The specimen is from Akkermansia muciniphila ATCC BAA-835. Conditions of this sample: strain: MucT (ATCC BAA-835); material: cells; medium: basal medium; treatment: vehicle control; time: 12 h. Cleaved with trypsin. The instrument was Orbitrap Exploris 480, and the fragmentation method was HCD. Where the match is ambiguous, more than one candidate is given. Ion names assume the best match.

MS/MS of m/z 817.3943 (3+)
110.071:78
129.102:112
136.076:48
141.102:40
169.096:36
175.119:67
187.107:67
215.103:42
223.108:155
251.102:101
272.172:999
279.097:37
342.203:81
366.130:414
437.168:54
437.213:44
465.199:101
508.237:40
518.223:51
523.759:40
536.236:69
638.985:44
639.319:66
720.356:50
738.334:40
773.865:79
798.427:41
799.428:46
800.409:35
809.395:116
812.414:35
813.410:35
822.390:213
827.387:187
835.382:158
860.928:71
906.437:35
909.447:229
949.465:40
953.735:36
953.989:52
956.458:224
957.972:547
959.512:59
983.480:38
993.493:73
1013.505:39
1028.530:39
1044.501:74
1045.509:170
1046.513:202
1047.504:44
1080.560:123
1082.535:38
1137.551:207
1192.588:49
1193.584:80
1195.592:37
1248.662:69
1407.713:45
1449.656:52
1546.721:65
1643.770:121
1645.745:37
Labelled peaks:
272.172,y2
957.972,y17 2+
366.130,b3
909.447,y16 2+
827.387,b8
223.108,a2
1080.560,y9
465.199,b4
251.102,b2
993.493,y18 2+
536.236,b5
175.119,y1
187.107,internal DV-CO
1449.656,b14-H2O
518.223,b5-H2O
136.076,immonium Y
215.103,internal DV
798.427,y6
949.465,y17-NH3 2+
141.102,internal AP-CO
508.237,a5
1195.592,y10
279.097,internal YD
169.096,internal AP
Rank 1: SYDVAPPPLAEDDPANPKWDPR - confident
Modifications: none
Theoretical neutral mass: 2449.1550 Da
Error: +2.5 ppm
Source protein: 2,3-bisphosphoglycerate-dependent phosphoglycerate mutase (gpmA, B2UQ72)
Location: 116-137